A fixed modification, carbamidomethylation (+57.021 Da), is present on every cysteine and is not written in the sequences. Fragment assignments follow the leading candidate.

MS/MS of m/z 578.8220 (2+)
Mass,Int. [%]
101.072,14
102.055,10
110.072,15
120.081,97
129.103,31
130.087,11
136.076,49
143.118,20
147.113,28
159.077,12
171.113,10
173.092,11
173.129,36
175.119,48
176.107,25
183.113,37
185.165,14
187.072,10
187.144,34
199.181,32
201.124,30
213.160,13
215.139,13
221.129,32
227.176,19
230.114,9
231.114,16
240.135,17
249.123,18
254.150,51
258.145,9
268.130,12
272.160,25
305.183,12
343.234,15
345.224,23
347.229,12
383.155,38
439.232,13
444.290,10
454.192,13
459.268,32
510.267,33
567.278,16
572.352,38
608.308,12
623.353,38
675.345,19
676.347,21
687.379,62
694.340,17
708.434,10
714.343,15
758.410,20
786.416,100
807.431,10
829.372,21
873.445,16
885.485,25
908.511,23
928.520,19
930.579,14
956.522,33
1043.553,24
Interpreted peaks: 175.119 [y1], 439.232 [y3], 510.267 [y4], 623.353 [y5], 786.416 [y6], 885.485 [y7], 956.522 [y8], 1043.553 [y9], 201.124 [b2], 272.160 [b3], 183.113 [b2-H2O], 254.150 [b3-H2O], 173.129 [a2], 240.135 [int SAV-H2O], 258.145 [int SAV], 136.076 [Imm-Y]
Possible peptides: {"LSAVYLAYTR": "99%"}
Modified residues: none | Elemental formula: C54H85N13O15 | Theoretical neutral mass: 1155.6288 Da | Precursor error: +0.6 ppm | Cleavages seen: 8 of 9 | Species: Burkholderia thailandensis | Observed mass: 1155.629 Da | Residues whose order the peaks leave open: Y8-T9

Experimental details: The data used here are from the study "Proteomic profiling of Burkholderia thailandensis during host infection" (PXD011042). The study's record names Homo sapiens and Burkholderia thailandensis. Recorded for this sample: extract: total lysate (input); fraction: gel band 10. Proteolytic enzyme: trypsin. The instrument in this experiment was Q Exactive.